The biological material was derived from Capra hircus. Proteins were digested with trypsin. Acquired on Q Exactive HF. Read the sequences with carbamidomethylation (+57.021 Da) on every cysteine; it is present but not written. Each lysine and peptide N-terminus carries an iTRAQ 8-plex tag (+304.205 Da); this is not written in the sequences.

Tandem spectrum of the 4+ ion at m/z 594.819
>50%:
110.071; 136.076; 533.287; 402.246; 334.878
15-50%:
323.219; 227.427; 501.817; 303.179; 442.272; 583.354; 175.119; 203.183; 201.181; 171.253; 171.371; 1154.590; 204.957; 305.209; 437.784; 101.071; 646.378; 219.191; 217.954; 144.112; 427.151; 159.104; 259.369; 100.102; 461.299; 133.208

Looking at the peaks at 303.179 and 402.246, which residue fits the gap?
The gap equals 99.067 and corresponds to valine (V), which has a residue mass of 99.068.

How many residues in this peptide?
Length: 15 residues.

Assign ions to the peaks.
175.119 → y1 +R
303.179 → y3 +AG
402.246 → y4 +V
533.287 → y5 +M
646.378 → y6 +I
442.272 → b1 +H
437.784 → b2++ +K
501.817 → b3++ +Q
334.878 → b3+++
583.354 → b4++ +Y
101.071 → immonium Q
110.071 → immonium H
136.076 → immonium Y

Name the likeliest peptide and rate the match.
#1 HKQYYEGSEIMVAGR	99%

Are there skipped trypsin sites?
Count: 1. Location: after K2.

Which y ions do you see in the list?
y1, y3, y4, y5 and y6.

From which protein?
Inter-alpha-trypsin inhibitor heavy chain H1 (A0A8C2SJM5), residues 499 to 513; the same sequence is also encoded elsewhere (other genes: 1).

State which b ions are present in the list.
b1, b2, b3 and b4.